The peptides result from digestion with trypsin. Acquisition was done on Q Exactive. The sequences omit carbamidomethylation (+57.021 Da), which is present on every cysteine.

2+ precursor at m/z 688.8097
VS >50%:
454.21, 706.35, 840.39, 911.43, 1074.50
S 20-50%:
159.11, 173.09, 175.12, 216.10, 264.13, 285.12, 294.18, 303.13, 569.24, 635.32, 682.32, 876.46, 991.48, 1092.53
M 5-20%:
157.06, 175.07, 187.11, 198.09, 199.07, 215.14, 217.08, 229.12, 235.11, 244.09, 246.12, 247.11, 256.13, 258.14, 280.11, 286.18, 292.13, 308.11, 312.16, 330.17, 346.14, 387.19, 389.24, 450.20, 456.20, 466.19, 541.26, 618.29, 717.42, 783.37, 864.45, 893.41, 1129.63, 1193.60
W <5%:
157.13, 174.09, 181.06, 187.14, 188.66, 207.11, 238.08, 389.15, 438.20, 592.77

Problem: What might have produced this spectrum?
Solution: SSQYAGTLDCFK
Confidence: 99%

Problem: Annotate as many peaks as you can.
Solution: 157.06 is b2-H2O | 175.07 is b2 | 187.14 is int(TL-CO) | 198.09 is int(SQ-H2O) | 207.11 is int(YA-CO) | 215.14 is int(TL) | 216.10 is int(SQ) | 229.12 is int(LD) | 235.11 is int(YA) | 264.13 is int(QY-CO) | 280.11 is int(CF-CO) | 285.12 is b3-H2O | 292.13 is int(QY) | 294.18 is y2 | 303.13 is b3 | 308.11 is int(CF) | 312.16 is int(TLD-H2O) | 330.17 is int(TLD) | 387.19 is int(GTLD) | 389.15 is int(LDC) | 438.20 is a4 | 450.20 is int(SQYA) | 454.21 is y3 | 466.19 is b4 | 569.24 is y4 | 592.77 is y10-H2O++ | 682.32 is y5 | 783.37 is y6 | 840.39 is y7 | 893.41 is y8-H2O | 911.43 is y8 | 1074.50 is y9

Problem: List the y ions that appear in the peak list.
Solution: y2, y3, y4, y5, y6, y7, y8 and y9.

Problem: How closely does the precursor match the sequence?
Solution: The mass error is -2.2 ppm, as the calculated m/z is 688.8112.

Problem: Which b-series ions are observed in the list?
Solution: b2, b3 and b4.